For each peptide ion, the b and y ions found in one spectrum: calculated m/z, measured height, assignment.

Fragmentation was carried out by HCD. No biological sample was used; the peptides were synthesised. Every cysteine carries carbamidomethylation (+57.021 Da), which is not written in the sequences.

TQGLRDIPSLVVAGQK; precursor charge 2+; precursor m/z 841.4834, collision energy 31
1. 1180.67 [100] (b11)
2. 403.23 [78] (y4)
3. 332.19 [75] (y3)
4. 1279.74 [66] (b12)
5. 1081.60 [62] (b10)
6. 541.30 [59] (b10 2+)
7. 1350.77 [55] (b13)
8. 502.30 [52] (y5)
9. 590.84 [52] (b11 2+)
10. 147.11 [51] (y1)
11. 784.43 [41] (b7)
12. 1407.80 [30] (b14)
13. 484.76 [28] (b9 2+)
14. 671.35 [28] (b6)
15. 898.54 [27] (y9)
16. 968.52 [11] (b9)
17. 275.17 [9] (y2)
18. 1011.62 [9] (y10)
19. 601.37 [8] (y6)
20. 1535.85 [8] (b15)
21. 230.11 [6] (b2)
22. 287.14 [6] (b3)

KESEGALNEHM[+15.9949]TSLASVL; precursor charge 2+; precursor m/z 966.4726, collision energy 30
1. 807.88 [100] (b15 2+)
2. 851.39 [80] (b16 2+)
3. 772.36 [60] (b14 2+)
4. 715.81 [54] (b13 2+)
5. 900.93 [35] (b17 2+)
6. 621.77 [30] (b11 2+)
7. 672.30 [26] (b12 2+)
8. 715.36 [23] (b7)
9. 1095.51 [21] (b10)
10. 602.28 [19] (b6)
11. 258.14 [18] (b2)
12. 829.41 [18] (b8)
13. 958.45 [17] (b9)
14. 548.26 [15] (b10 2+)
15. 231.17 [13] (y2)
16. 474.22 [12] (b4)
17. 345.18 [10] (b3)
18. 794.39 [10] (y15 2+)
19. 974.50 [8] (y9)
20. 837.90 [7] (y16 2+)
21. 1242.54 [7] (b11)
22. 531.24 [5] (b5)
23. 1343.59 [5] (b12)
24. 132.10 [4] (y1)
25. 318.20 [4] (y3)
26. 1217.58 [4] (y11)
27. 1330.67 [4] (y12)
28. 389.24 [2] (y4)
29. 502.32 [2] (y5)